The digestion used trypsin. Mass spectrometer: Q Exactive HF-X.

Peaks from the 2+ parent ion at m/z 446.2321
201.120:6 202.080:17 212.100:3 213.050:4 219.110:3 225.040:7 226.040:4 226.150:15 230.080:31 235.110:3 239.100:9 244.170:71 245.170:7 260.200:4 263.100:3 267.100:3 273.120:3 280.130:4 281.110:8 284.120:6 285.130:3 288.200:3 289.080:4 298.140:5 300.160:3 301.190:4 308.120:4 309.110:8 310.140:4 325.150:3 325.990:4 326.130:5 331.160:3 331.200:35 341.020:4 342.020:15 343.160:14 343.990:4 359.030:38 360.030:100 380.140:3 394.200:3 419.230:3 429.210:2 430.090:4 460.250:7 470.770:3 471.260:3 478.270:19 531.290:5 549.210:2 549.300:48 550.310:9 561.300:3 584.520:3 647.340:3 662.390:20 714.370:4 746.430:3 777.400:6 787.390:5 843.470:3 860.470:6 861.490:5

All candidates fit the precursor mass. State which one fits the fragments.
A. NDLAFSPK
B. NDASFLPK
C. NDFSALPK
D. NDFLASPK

NDLAFSPK, listed as A. Totals of matched b and y ions: 8 for A, 4 for B, 4 for C and 5 for D.

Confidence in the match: high
Peak annotations: a2 at 202.08, b2-NH3 at 213.05, b2 at 230.08, internal FS at 235.11, y2 at 244.17, b3-H2O at 325.15, b3-NH3 at 326.13, y3 at 331.20, b3 at 343.16, internal LAFS at 419.23, y4-H2O at 460.25, y4 at 478.27, y5-H2O at 531.29, y5 at 549.30, y6 at 662.39, y7 at 777.40